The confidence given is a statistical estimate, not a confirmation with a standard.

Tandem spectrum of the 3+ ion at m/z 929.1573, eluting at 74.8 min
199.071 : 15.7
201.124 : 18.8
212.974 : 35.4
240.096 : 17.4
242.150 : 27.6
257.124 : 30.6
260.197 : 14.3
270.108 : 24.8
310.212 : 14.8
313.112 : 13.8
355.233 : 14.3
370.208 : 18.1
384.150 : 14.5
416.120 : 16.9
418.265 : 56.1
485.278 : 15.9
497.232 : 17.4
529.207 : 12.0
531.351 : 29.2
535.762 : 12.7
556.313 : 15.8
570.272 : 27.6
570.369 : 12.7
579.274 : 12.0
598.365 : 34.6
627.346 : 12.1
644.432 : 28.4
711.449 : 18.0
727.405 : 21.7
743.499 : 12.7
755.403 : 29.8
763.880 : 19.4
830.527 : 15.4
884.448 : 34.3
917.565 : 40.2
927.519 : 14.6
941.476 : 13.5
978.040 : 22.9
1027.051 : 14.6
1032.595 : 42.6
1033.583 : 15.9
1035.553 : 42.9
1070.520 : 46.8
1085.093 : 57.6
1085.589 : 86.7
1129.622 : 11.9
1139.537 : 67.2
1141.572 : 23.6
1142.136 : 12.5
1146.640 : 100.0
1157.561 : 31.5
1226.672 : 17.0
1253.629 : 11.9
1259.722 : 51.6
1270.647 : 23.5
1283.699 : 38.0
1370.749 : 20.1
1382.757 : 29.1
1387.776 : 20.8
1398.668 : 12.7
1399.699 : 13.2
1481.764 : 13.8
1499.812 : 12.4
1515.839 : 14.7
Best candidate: VPIVM(+15.99)AQEGESLQQLNDSSVIISALK [0.95]
Chemical formula: C120H205N31O42S
Monoisotopic mass: 2784.4579 Da
Intensity explained: 53%
Bonds covered: 20 of 25
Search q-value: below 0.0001
Protein: Prostaglandin E synthase 2 (PTGES2, Q66LN0)
Neutral mass: 2784.450 Da
Labelled peaks:
201.124: y4-17(2+)
242.150: int LQ
257.124: int QQ
260.197: y2
310.212: b3
370.208: int LQQ
418.265: y4
531.351: y5
556.313: b5
627.346: b6
644.432: y6
743.499: y7
755.403: b7
830.527: y8
884.448: b8
917.565: y9
941.476: b9
1032.595: y10
1070.520: b10
1129.622: y11-17
1139.537: b11-18
1146.640: y11
1157.561: b11
1253.629: b12-17
1259.722: y12
1270.647: b12
1370.749: y13-17
1387.776: y13
1398.668: b13
1515.839: y14

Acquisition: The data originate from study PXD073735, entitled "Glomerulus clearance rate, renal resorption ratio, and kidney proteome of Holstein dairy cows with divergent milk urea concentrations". The analysed material came from Bos taurus. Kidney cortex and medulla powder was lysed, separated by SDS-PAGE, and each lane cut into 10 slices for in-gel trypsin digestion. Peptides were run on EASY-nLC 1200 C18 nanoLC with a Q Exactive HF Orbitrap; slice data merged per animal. Experimental condition: strain: German Holstein; material: kidney cortex and medulla; medium: total mixed ration, 15% crude protein. Proteolysis was carried out with trypsin. Measured on Q Exactive HF.